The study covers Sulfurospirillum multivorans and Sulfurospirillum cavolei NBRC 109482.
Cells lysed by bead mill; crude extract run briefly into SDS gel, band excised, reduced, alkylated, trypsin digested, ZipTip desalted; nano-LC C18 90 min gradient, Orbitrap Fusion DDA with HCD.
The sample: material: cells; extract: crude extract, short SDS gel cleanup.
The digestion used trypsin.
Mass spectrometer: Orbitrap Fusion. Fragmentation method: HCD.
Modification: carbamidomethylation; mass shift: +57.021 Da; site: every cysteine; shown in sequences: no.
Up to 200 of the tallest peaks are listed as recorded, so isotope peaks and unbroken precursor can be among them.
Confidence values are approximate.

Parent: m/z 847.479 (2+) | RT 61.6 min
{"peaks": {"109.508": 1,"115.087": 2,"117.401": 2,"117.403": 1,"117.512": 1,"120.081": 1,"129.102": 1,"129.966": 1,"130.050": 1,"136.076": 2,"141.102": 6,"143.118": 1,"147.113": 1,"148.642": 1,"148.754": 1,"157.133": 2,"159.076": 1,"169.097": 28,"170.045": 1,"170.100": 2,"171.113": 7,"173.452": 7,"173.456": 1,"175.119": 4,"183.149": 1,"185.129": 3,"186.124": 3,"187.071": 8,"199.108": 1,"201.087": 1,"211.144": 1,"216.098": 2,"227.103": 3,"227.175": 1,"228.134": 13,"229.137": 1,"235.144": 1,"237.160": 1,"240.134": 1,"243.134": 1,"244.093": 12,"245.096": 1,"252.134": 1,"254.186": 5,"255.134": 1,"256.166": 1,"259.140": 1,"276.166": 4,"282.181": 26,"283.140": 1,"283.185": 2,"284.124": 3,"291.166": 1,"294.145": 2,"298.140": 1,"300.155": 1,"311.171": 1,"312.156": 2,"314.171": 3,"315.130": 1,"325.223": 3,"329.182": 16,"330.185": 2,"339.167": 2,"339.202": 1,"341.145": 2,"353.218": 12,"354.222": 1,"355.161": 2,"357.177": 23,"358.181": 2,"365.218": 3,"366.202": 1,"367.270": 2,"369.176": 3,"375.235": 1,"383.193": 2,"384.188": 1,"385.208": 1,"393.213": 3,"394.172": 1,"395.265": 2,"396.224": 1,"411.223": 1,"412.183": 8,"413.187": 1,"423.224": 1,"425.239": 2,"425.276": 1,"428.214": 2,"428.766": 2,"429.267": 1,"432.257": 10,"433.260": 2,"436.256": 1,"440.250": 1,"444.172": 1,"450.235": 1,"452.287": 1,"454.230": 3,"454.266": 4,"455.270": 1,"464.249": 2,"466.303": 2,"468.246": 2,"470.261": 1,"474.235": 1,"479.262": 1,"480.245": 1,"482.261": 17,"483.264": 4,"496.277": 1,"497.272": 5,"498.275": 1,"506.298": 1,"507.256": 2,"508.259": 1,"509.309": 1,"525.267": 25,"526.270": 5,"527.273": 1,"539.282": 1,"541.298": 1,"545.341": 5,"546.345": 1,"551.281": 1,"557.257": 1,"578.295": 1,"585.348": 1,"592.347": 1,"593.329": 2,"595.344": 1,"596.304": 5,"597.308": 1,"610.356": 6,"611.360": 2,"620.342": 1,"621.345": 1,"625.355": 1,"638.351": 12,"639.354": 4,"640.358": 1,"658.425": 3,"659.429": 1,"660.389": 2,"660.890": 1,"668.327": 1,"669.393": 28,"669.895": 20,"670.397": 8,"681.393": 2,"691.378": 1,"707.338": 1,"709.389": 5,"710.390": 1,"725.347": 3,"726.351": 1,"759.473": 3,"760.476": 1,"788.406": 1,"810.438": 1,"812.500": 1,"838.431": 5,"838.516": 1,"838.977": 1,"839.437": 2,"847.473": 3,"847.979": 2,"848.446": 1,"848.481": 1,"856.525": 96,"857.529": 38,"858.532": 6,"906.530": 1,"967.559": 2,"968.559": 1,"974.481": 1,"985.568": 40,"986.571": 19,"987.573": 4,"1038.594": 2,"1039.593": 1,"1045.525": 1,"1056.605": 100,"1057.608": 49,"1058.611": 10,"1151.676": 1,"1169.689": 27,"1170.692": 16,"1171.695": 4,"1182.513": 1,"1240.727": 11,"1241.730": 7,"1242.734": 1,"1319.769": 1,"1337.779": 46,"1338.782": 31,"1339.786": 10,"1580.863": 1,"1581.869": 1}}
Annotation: {"175.12": "y1", "276.17": "y2", "375.24": "y3", "432.26": "y4", "545.34": "y5", "658.43": "y6", "759.47": "y7", "856.53": "y8", "428.77": "y8++", "985.57": "y9", "1056.61": "y10", "1169.69": "y11", "585.35": "y11++", "1240.73": "y12", "1337.78": "y13", "669.39": "y13++", "1580.86": "y16", "171.11": "b2", "228.13": "b3", "357.18": "b4", "454.23": "b5", "525.27": "b6", "638.35": "b7", "709.39": "b8", "838.43": "b9", "259.14": "y2-NH3", "838.52": "y8-H2O", "967.56": "y9-H2O", "1038.59": "y10-H2O", "1151.68": "y11-H2O", "1319.77": "y13-H2O", "660.39": "y13-H2O++", "339.17": "b4-H2O", "507.26": "b6-H2O", "620.34": "b7-H2O", "691.38": "b8-H2O", "143.12": "a2", "329.18": "a4", "497.27": "a6", "610.36": "a7", "681.39": "a8", "810.44": "a9", "847.47": "p++", "141.10": "internal PA-CO", "157.13": "internal AI-CO", "159.08": "internal GE-CO", "169.10": "internal PA", "185.13": "internal AI", "187.07": "internal GE", "199.11": "internal PT", "201.09": "internal AE", "227.10": "internal EP", "227.18": "internal LL", "244.09": "internal GGE", "256.17": "internal AIA", "282.18": "internal PAI", "284.12": "internal GEP", "298.14": "internal EPA", "314.17": "internal IAE", "341.15": "internal GGEP", "353.22": "internal PAIA", "355.16": "internal GEPA", "385.21": "internal AIAE", "411.22": "internal EPAI", "425.28": "internal PTLL", "482.26": "internal PAIAE", "170.10": "internal PA isotope", "229.14": "b3 isotope", "245.10": "internal GGE isotope", "283.19": "internal PAI isotope", "330.19": "a4 isotope", "354.22": "internal PAIA isotope", "358.18": "b4 isotope", "429.27": "y8++ isotope", "433.26": "y4 isotope", "483.26": "internal PAIAE isotope", "498.28": "a6 isotope", "508.26": "b6-H2O isotope", "526.27": "b6 isotope", "527.27": "b6 2nd isotope", "546.35": "y5 isotope", "611.36": "a7 isotope", "621.35": "b7-H2O isotope", "639.35": "b7 isotope", "640.36": "b7 2nd isotope", "659.43": "y6 isotope", "660.89": "y13-H2O++ isotope", "669.90": "y13++ isotope", "670.40": "y13++ 2nd isotope", "710.39": "b8 isotope", "760.48": "y7 isotope", "839.44": "b9 isotope", "847.98": "p++ isotope", "848.48": "p++ 2nd isotope", "857.53": "y8 isotope", "858.53": "y8 2nd isotope", "968.56": "y9-H2O isotope", "986.57": "y9 isotope", "987.57": "y9 2nd isotope", "1039.59": "y10-H2O isotope", "1057.61": "y10 isotope", "1058.61": "y10 2nd isotope", "1170.69": "y11 isotope", "1171.70": "y11 2nd isotope", "1241.73": "y12 isotope", "1242.73": "y12 2nd isotope", "1338.78": "y13 isotope", "1339.79": "y13 2nd isotope", "1581.87": "y16 isotope"}
Leading candidate: IGGEPAIAEPTLLGVTR (99%)
Formula: C75H128N20O24 | Monoisotopic mass: 1692.9410 Da | Species: Sulfurospirillum multivorans | Order not shown by the fragments: none